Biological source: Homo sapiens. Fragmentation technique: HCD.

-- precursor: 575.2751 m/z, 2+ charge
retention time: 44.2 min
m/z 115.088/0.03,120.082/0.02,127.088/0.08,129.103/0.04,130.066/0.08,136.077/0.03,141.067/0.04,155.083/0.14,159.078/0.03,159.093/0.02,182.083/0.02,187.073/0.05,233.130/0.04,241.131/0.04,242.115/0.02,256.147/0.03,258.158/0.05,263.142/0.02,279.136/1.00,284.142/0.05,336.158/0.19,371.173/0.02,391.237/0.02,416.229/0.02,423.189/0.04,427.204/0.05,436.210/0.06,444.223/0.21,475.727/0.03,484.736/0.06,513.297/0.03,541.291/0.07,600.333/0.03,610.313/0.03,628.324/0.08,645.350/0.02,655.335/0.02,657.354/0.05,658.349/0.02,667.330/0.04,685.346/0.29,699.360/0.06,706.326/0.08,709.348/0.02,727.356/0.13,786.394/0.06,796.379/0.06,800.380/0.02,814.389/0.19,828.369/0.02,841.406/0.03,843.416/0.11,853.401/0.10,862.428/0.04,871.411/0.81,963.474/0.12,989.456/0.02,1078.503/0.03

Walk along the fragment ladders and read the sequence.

Charge 2+ and m/z 575.2751 put the neutral mass of the precursor at 1148.536 Da.

The y ions, taken from the C-terminus, build up from water plus a proton (19.018):
y1 182.083: +163.065 = Y
y2 279.136: +97.053 = P
y3 336.158: +57.022 = G
y4 423.189: +87.031 = S
y6 706.326: +283.137 = a gap that fits P + W (order open)
y7 862.428: +156.102 = R
y8 963.474: +101.046 = T
y9 1078.503: +115.029 = D
MH+ minus the last y ion: 71.04 = A

b ladder (N-terminus first), start = proton (1.007):
b 187.073: +186.066 = a gap that fits W, or A + D, or E + G (order open)
b 444.223: +257.150 = a gap that fits E + K, or R + T (order open)
b 727.356: +283.133 = a gap that fits P + W (order open)
b 814.389: +87.033 = S
b 871.411: +57.022 = G
From the last b ion up to MH+ less water: 260.12 = a gap that fits L/I + M(+15.99), or P + Y (order open)

These steps get as far as ADTR[283.133]SGPY, leaving the gaps open.

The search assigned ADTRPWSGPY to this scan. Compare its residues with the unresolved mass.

The gap of 283.133 is PW, calculated 283.132.
Total: 1148.525 Da calculated, 1148.536 Da from the precursor.

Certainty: very strong
Ions assigned:
internal GP-CO 127.088
imm(Y) 136.077
internal GP 155.083
a2 159.078
imm(W) 159.093
y1 182.083
b2 187.073
internal SGP 242.115
internal PW-CO 256.147
internal TR 258.158
y2 279.136
internal PW 284.142
y3 336.158
internal PWS 371.173
a4 416.229
y4 423.189
b8-H2O^2 427.204
b8^2 436.210
b4 444.223
b9-H2O^2 475.727
b9^2 484.736
internal TRPW 541.291
a6 699.360
y6 706.326
b6-H2O 709.348
b6 727.356
a7 786.394
b7-H2O 796.379
b7 814.389
a8 843.416
b8-H2O 853.401
y7 862.428
b8 871.411
y8 963.474
y9 1078.503